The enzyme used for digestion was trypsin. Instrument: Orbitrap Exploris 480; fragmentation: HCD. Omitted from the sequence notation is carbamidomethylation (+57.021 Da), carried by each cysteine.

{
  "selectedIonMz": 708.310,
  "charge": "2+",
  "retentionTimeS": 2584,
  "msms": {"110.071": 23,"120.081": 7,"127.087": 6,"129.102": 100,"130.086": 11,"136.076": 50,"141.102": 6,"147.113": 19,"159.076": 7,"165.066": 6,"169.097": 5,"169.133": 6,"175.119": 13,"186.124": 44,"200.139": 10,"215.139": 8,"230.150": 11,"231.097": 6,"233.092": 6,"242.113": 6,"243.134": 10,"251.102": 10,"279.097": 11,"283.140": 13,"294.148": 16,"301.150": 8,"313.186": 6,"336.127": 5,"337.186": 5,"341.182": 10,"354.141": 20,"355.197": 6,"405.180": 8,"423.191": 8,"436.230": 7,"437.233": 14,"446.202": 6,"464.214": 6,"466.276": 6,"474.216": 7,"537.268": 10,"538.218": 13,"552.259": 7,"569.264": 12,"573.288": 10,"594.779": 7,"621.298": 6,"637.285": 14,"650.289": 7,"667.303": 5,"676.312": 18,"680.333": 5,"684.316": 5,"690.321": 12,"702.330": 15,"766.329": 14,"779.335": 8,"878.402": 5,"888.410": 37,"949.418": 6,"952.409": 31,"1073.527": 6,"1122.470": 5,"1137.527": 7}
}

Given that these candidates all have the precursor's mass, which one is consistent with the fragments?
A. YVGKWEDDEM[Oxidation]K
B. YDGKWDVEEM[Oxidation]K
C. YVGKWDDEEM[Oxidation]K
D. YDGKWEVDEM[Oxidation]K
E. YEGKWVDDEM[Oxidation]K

D
The matched b and y ions number 6 for A, 11 for B, 4 for C, 15 for D and 6 for E.

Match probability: 99%
Identified fragments: 129.10: y1-H2O, 136.08: imm. Y, 888.41: y7-CH4SO, 952.41: y7, 147.11: y1, 676.31: p-CH4SO²⁺, 294.15: y2, 702.33: y6-CH4SO, 637.29: y5, 766.33: y6, 538.22: y4, 569.26: y9²⁺, 230.15: y2-CH4SO, 130.09: y1-NH3, 279.10: b2, 537.27: y9-CH4SO²⁺, 251.10: a2, 573.29: y5-CH4SO, 423.19: y3, 405.18: y3-H2O, 301.15: internal DGK, 779.34: b6, 474.22: y4-CH4SO, 650.29: b5, 1137.53: y9, 1073.53: y9-CH4SO, 446.20: b4-H2O, 464.21: b4, 878.40: b7, 1122.47: b9